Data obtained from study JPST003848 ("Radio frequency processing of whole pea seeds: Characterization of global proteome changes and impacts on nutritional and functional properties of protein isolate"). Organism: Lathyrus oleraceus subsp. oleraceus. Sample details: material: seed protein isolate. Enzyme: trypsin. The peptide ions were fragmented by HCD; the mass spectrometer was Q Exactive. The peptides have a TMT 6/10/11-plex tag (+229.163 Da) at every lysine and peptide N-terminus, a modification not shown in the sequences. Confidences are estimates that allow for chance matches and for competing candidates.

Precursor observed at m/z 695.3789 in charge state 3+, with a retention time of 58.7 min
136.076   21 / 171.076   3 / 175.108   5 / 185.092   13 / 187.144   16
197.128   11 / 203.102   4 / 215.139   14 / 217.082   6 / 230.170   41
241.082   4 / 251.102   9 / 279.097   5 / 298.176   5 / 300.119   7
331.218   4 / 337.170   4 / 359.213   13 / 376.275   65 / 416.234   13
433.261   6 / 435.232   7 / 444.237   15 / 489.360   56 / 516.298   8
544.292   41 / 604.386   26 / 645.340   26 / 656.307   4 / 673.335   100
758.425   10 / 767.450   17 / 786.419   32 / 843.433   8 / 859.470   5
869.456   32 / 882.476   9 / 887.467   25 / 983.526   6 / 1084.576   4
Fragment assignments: {"136.076": "Y immonium", "175.108": "internal-TT-CO", "185.092": "internal-TT-H2O", "187.144": "internal-IT-CO", "197.128": "internal-IT-H2O", "203.102": "internal-TT", "215.139": "internal-IT", "217.082": "internal-TD", "230.170": "tag ion", "251.102": "internal-DY-CO", "279.097": "internal-DY", "331.218": "a1", "359.213": "b1", "376.275": "y1", "416.234": "b2", "489.360": "y2", "516.298": "a3", "544.292": "b3", "604.386": "y3", "645.340": "a4", "656.307": "b4-NH3", "673.335": "b4", "758.425": "a5", "767.450": "y4", "786.419": "b5", "859.470": "a6", "869.456": "b6-H2O", "882.476": "y5", "887.467": "b6", "983.526": "y6", "1084.576": "y7"}
ID: EGQEITITTDYDIK, very strong, 99%
Mods: only the fixed ones
Formula: C86[13C]8H152N18[15N]2O32
Calculated monoisotopic mass: 2083.1091 Da
Precursor mass error: +2.8 ppm
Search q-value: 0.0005
Protein: Pyruvate kinase (KIW84_011328, A0A9D4YNY4)
Position in protein: 105-118
Protein's organism: Pisum sativum
Neutral mass: 2083.115 Da
Residues whose order the peaks leave open: none